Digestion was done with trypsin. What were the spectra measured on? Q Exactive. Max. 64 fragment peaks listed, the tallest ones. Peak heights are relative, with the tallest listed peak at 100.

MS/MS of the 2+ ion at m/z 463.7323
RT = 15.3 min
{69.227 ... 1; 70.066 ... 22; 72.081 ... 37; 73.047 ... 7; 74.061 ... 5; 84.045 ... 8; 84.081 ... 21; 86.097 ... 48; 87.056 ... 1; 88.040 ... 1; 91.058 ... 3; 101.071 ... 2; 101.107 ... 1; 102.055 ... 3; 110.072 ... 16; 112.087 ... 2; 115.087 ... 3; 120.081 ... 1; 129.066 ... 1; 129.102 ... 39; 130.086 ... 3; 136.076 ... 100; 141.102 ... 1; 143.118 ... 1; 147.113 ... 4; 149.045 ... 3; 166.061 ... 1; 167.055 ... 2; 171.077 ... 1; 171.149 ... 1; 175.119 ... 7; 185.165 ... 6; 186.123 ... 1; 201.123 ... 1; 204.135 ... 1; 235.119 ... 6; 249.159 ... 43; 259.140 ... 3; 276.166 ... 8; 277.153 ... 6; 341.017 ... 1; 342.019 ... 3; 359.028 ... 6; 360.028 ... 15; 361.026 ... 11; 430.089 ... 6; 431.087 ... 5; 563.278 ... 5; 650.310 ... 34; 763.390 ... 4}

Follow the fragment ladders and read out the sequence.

With a charge of 2+, the precursor at m/z 463.7323 amounts to 925.450 Da as a neutral molecule.

y-ion ladder, read starting at the C-terminus, from H2O plus a proton (19.018):
y1 175.119: +156.101 = R
y2 276.166: +101.047 = T
y ion 563.278: +287.112 = possibly T + W (order not shown)
y ion 650.310: +87.032 = S
y ion 763.390: +113.080 = L/I
Subtract the last y ion from the whole peptide (MH+): 163.07 = Y

Combined: YLS[287.112 Da]TR. These steps give only the mass of each gap. Any L could be I.

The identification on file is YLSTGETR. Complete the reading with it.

287.112: TGE, 287.112 by calculation
Its calculated mass is 925.451 Da, and the precursor gives 925.450.

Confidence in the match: high
Explained peaks: 74.061: Imm-T | 84.045: Imm-E-18 | 86.097: Imm-L/I | 102.055: Imm-E | 112.087: Imm-R-17 | 136.076: Imm-Y | 175.119: y1 | 201.123: LS internal | 249.159: a2 | 276.166: y2 | 277.153: b2 | 563.278: y5 | 650.310: y6 | 763.390: y7